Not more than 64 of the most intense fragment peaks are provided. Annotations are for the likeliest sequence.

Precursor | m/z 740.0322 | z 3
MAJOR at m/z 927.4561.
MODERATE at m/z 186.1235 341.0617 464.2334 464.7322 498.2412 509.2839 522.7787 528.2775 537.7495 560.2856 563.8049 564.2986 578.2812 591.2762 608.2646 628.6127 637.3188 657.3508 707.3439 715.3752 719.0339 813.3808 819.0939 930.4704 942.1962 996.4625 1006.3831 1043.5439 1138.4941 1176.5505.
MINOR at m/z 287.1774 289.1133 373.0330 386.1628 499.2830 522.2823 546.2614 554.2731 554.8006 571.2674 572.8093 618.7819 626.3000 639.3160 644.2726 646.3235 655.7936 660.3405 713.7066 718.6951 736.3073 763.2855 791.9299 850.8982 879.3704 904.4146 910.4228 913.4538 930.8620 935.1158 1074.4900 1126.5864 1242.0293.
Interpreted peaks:
y7 715.3752
y9 927.4561
y9 2+ 464.2334
y10 1074.4900
y10 2+ 537.7495
b9 930.4704
b10 2+ 522.2823
b11 2+ 572.8093
b12 2+ 646.3235
y8-NH3 813.3808
y9-NH3 910.4228
b11-H2O 1126.5864
b11-H2O 2+ 563.8049
b12-H2O 2+ 637.3188
y9 2+ isotope 464.7322
Peptide candidates:
#1 ALTSSHVSFITM(ox)PDPAQGTNK (90%)
Mods: oxidation on M12
Error: +0.5 ppm
Matched intensity: 40%
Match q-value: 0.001
Source protein: CBM1 domain-containing protein (CHGG_10528, Q2GNC6)
Location: 123-143
Species: Chaetomium globosum

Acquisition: The origin of the sample is Chaetomium globosum. Experimental condition: material: secretome; medium: Mandels medium with 10 g/L arabinoxylan; extract: streptavidin bead pull-down, tryptic digest. The protease here was trypsin. Spectra were acquired on timsTOF HT.